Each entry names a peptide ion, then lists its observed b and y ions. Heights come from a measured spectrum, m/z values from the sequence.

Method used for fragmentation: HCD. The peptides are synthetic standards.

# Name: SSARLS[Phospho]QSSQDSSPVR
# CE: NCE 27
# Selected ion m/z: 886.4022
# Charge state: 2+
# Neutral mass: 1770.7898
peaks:
175.119	17 [y1]
371.240	18 [y3]
402.210	15 [b4]
458.272	7 [y4]
515.294	17 [b5]
545.304	100 [y5]
660.331	11 [y6]
682.292	10 [b6]
763.852	8 [y13^2]
788.390	5 [y7]
799.370	13 [y14^2]
810.351	13 [b7]
875.422	14 [y8]
897.383	8 [b8]
962.454	32 [y9]
1090.512	45 [y10]
1112.473	5 [b10]
1227.500	51 [b11]
1257.511	13 [y11]
1597.685	6 [b15]

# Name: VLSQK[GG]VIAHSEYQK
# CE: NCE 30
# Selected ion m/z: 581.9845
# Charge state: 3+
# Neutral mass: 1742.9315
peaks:
147.113	9 [y1]
213.160	24 [b2]
275.171	4 [y2]
300.192	2 [b3]
385.232	2 [b6^2]
396.188	3 [y6^2]
431.706	4 [y7^2]
438.235	5 [y3]
488.248	3 [y8^2]
537.783	4 [y9^2]
567.277	3 [y4]
653.859	1 [b11^2]
654.309	12 [y5]
658.852	24 [y10^2]
670.388	8 [b5]
722.881	8 [y11^2]
766.397	100 [y12^2]
769.457	3 [b6]
791.368	14 [y6]
822.939	21 [y13^2]
862.405	17 [y7]
975.489	15 [y8]
1074.558	10 [y9]
1316.696	3 [y10]

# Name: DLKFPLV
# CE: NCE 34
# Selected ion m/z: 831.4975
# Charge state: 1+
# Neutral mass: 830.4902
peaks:
229.118	5 [b2]
231.170	4 [y2]
328.223	31 [y3]
357.213	19 [b3]
475.292	28 [y4]
504.282	100 [b4]
601.334	5 [b5]
603.386	7 [y5]
716.471	3 [y6]